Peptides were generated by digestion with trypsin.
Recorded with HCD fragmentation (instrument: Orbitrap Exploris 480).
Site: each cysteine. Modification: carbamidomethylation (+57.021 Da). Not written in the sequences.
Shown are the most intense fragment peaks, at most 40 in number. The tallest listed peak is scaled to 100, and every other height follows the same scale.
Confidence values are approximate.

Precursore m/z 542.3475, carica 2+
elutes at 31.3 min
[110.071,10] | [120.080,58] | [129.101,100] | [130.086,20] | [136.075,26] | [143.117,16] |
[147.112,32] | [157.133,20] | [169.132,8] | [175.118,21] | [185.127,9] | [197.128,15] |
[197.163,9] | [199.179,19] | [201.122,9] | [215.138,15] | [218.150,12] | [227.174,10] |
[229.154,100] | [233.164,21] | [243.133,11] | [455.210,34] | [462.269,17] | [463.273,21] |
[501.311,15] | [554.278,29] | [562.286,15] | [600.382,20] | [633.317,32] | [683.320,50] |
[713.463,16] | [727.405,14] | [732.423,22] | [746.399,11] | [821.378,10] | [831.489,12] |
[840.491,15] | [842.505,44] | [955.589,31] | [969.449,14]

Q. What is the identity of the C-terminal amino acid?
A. R, arginine.

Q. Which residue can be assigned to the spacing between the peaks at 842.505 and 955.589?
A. Between the peaks lies a gap of 113.084, matching leucine or isoleucine (L/I), for which the residue mass is 113.084.

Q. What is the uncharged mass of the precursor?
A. The m/z less the proton mass (1.00728), all multiplied by 2, is 1082.680 Da.

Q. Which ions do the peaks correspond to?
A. 175.118: y_1, 501.311: y_5, 600.382: y_6, 713.463: y_7, 842.505: y_8, 955.589: y_9

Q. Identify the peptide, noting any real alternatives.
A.
#1 KLEIVGVGLR | 99%

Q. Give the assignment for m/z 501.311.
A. m/z 501.311 is due to y_5, that is, the last 5 residues (GVGLR), charge 1+.

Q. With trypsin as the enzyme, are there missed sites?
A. 1, on the C-terminal side of K1.